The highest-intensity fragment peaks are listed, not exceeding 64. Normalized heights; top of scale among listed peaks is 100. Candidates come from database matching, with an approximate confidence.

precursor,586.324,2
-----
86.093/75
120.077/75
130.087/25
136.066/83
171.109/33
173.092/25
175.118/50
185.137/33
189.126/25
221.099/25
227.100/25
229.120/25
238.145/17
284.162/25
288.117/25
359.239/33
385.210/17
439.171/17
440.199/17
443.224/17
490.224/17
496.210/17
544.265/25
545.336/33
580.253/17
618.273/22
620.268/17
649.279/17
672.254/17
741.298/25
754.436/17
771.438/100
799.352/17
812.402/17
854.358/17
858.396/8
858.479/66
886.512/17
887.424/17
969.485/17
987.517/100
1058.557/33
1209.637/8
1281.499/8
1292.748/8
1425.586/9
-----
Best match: IAESPESVIAR
Est. probability: 99%
Modifications: none; Calculated mass: 1170.6245 Da; Bond coverage: 7 of 10; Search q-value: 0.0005; Observed mass: 1170.633 Da; Residues whose order the peaks leave open: P5-E6, S7-V8, I9-A10
Annotated peaks:
-----
86.093/75 "unknown"
120.077/75 "unknown"
130.087/25 "unknown"
136.066/83 "unknown"
171.109/33 "unknown"
173.092/25 "unknown"
175.118/50 "y1"
185.137/33 "unknown"
189.126/25 "unknown"
221.099/25 "unknown"
227.100/25 "unknown"
229.120/25 "unknown"
238.145/17 "unknown"
284.162/25 "unknown"
288.117/25 "internal-AES"
359.239/33 "y3"
385.210/17 "unknown"
439.171/17 "unknown"
440.199/17 "unknown"
443.224/17 "unknown"
490.224/17 "unknown"
496.210/17 "unknown"
544.265/25 "unknown"
545.336/33 "y5"
580.253/17 "unknown"
618.273/22 "unknown"
620.268/17 "unknown"
649.279/17 "unknown"
672.254/17 "unknown"
741.298/25 "unknown"
754.436/17 "y7-NH3"
771.438/100 "y7"
799.352/17 "unknown"
812.402/17 "unknown"
854.358/17 "unknown"
858.396/8 "unknown"
858.479/66 "y8"
886.512/17 "unknown"
887.424/17 "unknown"
969.485/17 "y9-H2O"
987.517/100 "y9"
1058.557/33 "y10"
1209.637/8 "unknown"
1281.499/8 "unknown"
1292.748/8 "unknown"
1425.586/9 "unknown"
-----

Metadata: Proteins were proteolysed with trypsin.